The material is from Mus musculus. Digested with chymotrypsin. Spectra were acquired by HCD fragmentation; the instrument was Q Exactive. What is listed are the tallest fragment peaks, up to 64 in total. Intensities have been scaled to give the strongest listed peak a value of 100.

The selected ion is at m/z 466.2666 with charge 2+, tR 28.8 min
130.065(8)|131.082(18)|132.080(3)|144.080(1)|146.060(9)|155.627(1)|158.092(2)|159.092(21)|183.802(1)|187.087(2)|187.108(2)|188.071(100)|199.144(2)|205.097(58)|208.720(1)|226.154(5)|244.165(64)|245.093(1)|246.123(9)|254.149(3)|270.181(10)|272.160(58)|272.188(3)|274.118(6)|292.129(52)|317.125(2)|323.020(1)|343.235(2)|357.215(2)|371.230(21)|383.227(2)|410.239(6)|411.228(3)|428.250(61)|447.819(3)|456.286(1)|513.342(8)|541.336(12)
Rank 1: [+57.0215]-TLVGIVSW
Certainty: fair
Observed mass: 930.519 Da
Ion assignments:
- 131.08: a1
- 159.09: Imm-W
- 187.09: y1-H2O
- 187.11: internal VS
- 205.10: y1
- 244.17: a2
- 254.15: b2-H2O
- 270.18: internal LVG
- 272.16: b2
- 274.12: y2-H2O
- 292.13: y2
- 343.24: a3
- 357.22: internal GIVS
- 371.23: b3
- 410.24: b4-H2O
- 428.25: b4
- 513.34: a5
- 541.34: b5